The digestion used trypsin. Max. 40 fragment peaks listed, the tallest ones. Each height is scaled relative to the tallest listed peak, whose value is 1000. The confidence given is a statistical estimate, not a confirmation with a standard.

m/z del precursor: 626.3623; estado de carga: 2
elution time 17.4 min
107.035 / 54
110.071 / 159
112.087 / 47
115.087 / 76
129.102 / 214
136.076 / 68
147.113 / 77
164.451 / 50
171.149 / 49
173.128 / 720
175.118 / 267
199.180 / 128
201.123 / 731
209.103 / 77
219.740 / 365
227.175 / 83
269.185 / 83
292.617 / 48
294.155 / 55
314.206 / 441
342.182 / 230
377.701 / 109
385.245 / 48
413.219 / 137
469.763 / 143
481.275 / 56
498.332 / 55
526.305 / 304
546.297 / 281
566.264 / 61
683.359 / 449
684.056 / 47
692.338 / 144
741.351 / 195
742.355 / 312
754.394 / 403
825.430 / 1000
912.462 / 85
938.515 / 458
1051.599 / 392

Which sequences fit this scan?
TVLIAAHGNSLR, probability 0.99

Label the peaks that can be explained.
110.071: imm(H); 112.087: imm(R-17); 173.128: a2; 175.118: y1; 199.180: internal LI-28; 201.123: b2; 209.103: internal AH; 227.175: internal LI; 314.206: b3; 342.182: y6(2+); 377.701: y7(2+); 413.219: y8(2+); 469.763: y9(2+); 498.332: b5; 526.305: y10(2+); 546.297: y5; 683.359: y6; 754.394: y7; 825.430: y8; 938.515: y9; 1051.599: y10

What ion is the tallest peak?
You are looking at y8 at m/z 825.430, which corresponds to the last 8 residues (AAHGNSLR), charge 1+.

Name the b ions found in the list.
b2, b3 and b5.